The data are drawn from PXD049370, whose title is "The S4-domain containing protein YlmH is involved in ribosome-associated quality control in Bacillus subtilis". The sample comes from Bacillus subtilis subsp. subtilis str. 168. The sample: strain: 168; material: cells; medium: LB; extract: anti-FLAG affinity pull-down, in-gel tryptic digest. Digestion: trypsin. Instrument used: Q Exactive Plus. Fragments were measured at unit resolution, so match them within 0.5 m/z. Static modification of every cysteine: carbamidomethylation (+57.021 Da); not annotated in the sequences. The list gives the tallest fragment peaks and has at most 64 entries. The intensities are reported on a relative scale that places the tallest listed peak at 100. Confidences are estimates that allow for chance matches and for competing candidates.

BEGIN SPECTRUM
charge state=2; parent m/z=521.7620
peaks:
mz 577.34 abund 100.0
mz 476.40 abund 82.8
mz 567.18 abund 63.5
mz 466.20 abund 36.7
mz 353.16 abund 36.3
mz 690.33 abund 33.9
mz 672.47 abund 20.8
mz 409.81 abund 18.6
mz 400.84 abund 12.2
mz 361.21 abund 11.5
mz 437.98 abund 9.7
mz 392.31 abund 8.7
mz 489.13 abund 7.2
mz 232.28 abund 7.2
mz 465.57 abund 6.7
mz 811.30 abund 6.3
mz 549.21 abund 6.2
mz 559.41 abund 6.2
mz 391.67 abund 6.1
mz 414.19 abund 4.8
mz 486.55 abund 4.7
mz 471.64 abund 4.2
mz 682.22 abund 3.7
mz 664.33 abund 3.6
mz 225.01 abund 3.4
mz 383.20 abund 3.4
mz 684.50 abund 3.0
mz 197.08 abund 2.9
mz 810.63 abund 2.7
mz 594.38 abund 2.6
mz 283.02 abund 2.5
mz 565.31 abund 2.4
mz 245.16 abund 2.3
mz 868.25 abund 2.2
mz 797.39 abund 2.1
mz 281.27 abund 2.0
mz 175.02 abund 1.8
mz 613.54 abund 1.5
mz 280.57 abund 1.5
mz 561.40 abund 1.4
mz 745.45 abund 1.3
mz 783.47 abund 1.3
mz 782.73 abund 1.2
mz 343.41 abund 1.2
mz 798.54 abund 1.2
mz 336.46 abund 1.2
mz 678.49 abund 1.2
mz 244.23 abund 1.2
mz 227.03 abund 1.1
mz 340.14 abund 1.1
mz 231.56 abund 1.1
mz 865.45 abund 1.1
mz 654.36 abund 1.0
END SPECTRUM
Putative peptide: [Gln->pyro-Glu]-QIQLTDEGR
P(correct): 0.99
Alternative assignments: none
Modified residues: cyclisation to pyroglutamate on the N-terminus | Molecular formula: C43H71N13O17 | Mass error: +0.3 ppm | Intensity explained: 81% | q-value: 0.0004 | Source protein: HTH-type transcriptional regulator CitR (citR, P39127)
Assignments: 197.08 (a2) | 225.01 (b2) | 232.28 (y2) | 353.16 (b3) | 361.21 (y3) | 400.84 (y7-H2O^2) | 409.81 (y7^2) | 466.20 (b4 or y8^2) | 476.40 (y4) | 549.21 (b5-H2O) | 567.18 (b5) | 577.34 (y5) | 664.33 (b6-H2O) | 672.47 (y6-H2O) | 682.22 (b6) | 690.33 (y6) | 811.30 (b7) | 868.25 (b8)